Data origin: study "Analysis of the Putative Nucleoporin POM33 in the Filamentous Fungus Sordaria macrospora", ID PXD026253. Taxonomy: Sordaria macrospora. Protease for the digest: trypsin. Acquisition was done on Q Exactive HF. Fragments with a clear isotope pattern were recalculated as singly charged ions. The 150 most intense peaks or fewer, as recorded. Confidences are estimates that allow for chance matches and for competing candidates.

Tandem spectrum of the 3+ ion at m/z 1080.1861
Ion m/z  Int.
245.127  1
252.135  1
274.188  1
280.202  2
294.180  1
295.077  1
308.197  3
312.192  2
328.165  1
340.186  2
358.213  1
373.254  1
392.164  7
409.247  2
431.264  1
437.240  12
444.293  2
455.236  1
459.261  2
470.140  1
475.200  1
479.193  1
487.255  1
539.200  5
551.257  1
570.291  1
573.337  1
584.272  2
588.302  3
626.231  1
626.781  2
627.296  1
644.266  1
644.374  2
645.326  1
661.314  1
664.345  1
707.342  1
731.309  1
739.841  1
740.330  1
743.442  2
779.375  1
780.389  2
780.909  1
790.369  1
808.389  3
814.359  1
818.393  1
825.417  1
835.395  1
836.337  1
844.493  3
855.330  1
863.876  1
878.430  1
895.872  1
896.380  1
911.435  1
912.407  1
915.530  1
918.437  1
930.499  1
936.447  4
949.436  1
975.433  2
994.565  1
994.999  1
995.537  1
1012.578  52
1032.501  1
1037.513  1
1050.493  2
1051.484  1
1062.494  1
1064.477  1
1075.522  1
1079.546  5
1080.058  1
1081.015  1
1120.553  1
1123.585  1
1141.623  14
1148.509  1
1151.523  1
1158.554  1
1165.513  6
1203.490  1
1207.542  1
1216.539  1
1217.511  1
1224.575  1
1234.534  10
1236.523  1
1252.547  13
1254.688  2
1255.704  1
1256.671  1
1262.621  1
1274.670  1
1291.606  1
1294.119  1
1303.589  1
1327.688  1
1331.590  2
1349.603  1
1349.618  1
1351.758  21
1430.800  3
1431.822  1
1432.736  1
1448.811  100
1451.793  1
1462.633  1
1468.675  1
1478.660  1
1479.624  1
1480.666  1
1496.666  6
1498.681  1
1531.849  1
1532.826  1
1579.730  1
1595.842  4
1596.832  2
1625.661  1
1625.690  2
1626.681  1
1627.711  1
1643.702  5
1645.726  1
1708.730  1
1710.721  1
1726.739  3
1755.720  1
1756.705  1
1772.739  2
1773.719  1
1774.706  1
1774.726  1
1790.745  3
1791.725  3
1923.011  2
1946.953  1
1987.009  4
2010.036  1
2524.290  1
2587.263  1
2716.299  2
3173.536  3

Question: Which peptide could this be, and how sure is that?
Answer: TPLFEGYQNDSPFM(ox)M(ox)PPLEPATVAEAVVR 0.98

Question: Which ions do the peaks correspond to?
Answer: 1448.811 (y14) | 1012.578 (y10) | 1351.758 (y13) | 1141.623 (y11) | 1252.547 (b11) | 437.240 (PPLE internal) | 1234.534 (b11-H2O) | 392.164 (PFM(ox) internal) | 1496.666 (b13) | 1165.513 (b10) | 1643.702 (b14) | 539.200 (PFM(ox)M(ox) internal) | 1987.009 (y18) | 936.447 (b8) | 1595.842 (y15) | 588.302 (b5) | 1726.739 (b15-CH4SO) | 1790.745 (b15) | 808.389 (b7) | 1430.800 (y14-H2O) | 844.493 (y8) | 308.197 (PPL internal) | 644.374 (y6) | 1923.011 (y18-CH4SO) | 340.186 (PLE internal) | 444.293 (y4) | 1331.590 (b12-H2O) | 459.261 (b4) | 312.192 (b3) | 1625.690 (b14-H2O) | 780.389 (a7) | 2716.299 (y25-CH4SO) | 1772.739 (b15-H2O) | 743.442 (y7) | 1050.493 (b9) | 2587.263 (y24-CH4SO) | 790.369 (b7-H2O) | 645.326 (b6) | 1773.719 (b15-NH3) | 1468.675 (a13) | 2010.036 (y19-CH4SO) | 245.127 (PF internal) | 295.077 (M(ox)M(ox) internal) | 915.530 (y9) | 1037.513 (y19^2+) | 487.255 (PLFE internal) | 573.337 (y5) | 1531.849 (y15-CH4SO) | 570.291 (b5-H2O) | 479.193 (SPFM(ox) internal) | 1349.603 (b12) | 274.188 (y2) | 431.264 (a4) | 918.437 (b8-H2O) | 1478.660 (b13-H2O) | 1626.681 (b14-H2O M+1) | 358.213 (PLF internal) | 707.342 (PLFEGY internal) | 294.180 (b3-H2O) | 455.236 (M(ox)PPL internal) | 994.565 (y10-H2O) | 1774.726 (b15-NH3 M+1) | 373.254 (y3)

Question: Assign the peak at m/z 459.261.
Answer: The signal at m/z 459.261 corresponds to b4, namely the first 4 residues (TPLF), charge 1+.

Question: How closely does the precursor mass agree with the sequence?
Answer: Error +0.1 ppm vs. calculated m/z 1080.1860.

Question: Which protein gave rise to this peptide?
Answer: Short-chain dehydrogenase/reductase 3 (SMACR_00403, A0A8S8ZT42), residues 272 to 300.